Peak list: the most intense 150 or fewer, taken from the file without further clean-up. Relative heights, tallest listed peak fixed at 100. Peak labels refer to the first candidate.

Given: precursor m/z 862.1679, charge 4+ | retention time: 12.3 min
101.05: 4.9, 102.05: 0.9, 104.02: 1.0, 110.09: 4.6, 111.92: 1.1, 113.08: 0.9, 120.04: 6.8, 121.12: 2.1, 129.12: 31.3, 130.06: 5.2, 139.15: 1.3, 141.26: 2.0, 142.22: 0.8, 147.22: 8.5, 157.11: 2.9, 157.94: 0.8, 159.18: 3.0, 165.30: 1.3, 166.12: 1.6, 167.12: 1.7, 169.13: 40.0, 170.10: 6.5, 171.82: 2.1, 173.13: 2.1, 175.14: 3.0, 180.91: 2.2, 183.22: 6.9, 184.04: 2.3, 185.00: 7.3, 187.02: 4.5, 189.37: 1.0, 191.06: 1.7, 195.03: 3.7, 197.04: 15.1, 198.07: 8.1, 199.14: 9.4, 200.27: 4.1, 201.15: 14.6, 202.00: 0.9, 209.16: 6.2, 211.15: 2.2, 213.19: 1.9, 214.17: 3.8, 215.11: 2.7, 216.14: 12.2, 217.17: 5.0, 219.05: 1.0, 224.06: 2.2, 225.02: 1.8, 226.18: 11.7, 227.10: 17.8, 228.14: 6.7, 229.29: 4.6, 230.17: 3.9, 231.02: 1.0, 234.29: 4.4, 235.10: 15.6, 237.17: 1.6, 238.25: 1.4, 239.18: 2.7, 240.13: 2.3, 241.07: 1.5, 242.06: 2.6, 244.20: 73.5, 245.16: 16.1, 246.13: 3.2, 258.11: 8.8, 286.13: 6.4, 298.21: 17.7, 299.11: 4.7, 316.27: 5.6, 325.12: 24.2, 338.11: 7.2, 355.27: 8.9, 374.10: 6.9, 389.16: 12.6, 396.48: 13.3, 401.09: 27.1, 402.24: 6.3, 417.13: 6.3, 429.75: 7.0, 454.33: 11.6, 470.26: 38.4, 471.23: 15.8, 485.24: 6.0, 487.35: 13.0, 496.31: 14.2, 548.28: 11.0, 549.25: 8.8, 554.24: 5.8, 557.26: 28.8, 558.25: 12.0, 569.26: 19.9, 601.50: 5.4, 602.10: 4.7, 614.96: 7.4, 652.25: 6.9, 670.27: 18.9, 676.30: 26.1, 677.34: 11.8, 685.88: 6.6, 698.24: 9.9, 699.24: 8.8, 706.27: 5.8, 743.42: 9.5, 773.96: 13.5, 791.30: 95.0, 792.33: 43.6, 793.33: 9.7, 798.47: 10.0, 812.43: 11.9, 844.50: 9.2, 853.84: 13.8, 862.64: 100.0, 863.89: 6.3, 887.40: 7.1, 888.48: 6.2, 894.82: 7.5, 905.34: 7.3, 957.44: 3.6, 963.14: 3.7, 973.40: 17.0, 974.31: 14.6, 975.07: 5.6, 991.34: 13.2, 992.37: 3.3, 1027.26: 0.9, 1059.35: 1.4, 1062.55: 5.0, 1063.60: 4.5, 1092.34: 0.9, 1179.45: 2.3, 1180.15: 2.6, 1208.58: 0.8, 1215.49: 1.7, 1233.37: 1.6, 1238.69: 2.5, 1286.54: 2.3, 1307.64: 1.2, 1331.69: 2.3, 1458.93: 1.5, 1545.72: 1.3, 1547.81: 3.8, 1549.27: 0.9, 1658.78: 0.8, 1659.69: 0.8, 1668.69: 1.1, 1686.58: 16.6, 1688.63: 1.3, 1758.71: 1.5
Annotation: 147.22 y1, 244.20 y2, 470.26 y4, 557.26 y5, 670.27 y6, 286.13 b2, 401.09 b3, 201.15 b3^2, 548.28 b4, 676.30 b5, 791.30 b6, 396.48 b6^2, 991.34 b8, 496.31 b8^2, 1286.54 b11, 226.18 y2-H2O, 227.10 y2-NH3, 652.25 y6-H2O, 887.40 b7-NH3, 258.11 a2, 129.12 a1 or y1-H2O, 487.35 y9^2 or b8-H2O^2, 973.40 y9 or b8-H2O, 120.04 immonium F, 402.24 b3 M+1, 471.23 y4 M+1, 558.25 y5 M+1, 677.34 b5 M+1, 792.33 b6 M+1, 992.37 b8 M+1
Sequences that fit:
1) REDFQDISVPVQEDELSKVEESSEISPEPK 99%
Theoretical neutral mass: 3444.6420 Da
Intensity explained: 44%
Observed mass: 3444.642 Da
Order not shown by the fragments: R1-E2, I7-S8, V9-V11, Q12-E24, P27-E28

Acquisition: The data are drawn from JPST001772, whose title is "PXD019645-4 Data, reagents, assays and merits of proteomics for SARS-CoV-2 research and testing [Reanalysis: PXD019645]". enzyme=trypsin. Instrument: Orbitrap Fusion Lumos. Fragment m/z values are accurate only to about 0.5.